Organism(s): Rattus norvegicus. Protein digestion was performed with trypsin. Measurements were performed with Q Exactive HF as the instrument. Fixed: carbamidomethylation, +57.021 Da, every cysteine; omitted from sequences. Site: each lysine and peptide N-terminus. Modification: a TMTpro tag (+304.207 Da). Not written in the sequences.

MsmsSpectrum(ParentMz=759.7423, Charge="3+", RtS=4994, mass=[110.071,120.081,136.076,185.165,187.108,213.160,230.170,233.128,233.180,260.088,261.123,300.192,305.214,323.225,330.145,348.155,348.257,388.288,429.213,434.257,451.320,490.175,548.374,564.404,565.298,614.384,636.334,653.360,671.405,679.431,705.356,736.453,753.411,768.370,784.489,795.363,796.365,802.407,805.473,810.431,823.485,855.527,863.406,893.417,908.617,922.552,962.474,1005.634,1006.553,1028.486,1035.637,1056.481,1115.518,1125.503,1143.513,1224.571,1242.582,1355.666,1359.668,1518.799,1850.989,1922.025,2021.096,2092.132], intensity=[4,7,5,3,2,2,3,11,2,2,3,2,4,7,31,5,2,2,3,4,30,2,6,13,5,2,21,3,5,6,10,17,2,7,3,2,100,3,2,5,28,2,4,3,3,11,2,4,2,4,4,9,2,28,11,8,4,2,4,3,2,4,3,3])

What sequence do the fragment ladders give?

Precursor (3+) at m/z 759.7423: neutral mass 2276.205 Da.

Starting from water plus a proton (19.018), the y series reads from the C-terminus:
y1 451.320: +432.302 = K(+304.21)
y2 564.404: +113.084 = L/I
y3 679.431: +115.027 = D
y4 736.453: +57.022 = G
y5 823.485: +87.032 = S
y6 922.552: +99.067 = V
y7 1035.637: +113.085 = L/I
Subtracting the last y ion from MH+: 1241.58 = a gap of unknown composition

b series, reading in from the N-terminus, initial value a proton (1.007):
b1 434.257: +433.250 = E with the terminal +304.21
b2 565.298: +131.041 = M
b3 636.334: +71.036 = A
b4 796.365: +160.031 = C(+57.02)
b5 893.417: +97.052 = P
b6 1056.481: +163.064 = Y
b7 1143.513: +87.032 = S
b8 1242.582: +99.069 = V
b9 1355.666: +113.084 = L/I

The matching sequence is EMACPYSVLVSGDIK, which has a calculated mass of 2276.204 Da. Telling L from I takes more than these masses.

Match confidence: 99%
Ions assigned: {"y1": 451.320, "y2": 564.404, "y3": 679.431, "y4": 736.453, "y5": 823.485, "y6": 922.552, "y7": 1035.637, "b1": 434.257, "b2": 565.298, "b3": 636.334, "b4": 796.365, "b5": 893.417, "b6": 1056.481, "b7": 1143.513, "b8": 1242.582, "b9": 1355.666, "y5-H2O": 805.473, "b7-H2O": 1125.503, "b8-H2O": 1224.571, "a4": 768.370, "a6": 1028.486, "a7": 1115.518, "internal VL-CO": 185.165, "internal SV": 187.108, "internal VL": 213.160, "internal PY-CO": 233.128, "internal SGD": 260.088, "internal PY": 261.123, "internal SVL": 300.192, "internal PYS-H2O": 330.145, "internal PYS": 348.155, "imm Y": 136.076, "whole tag": 305.214}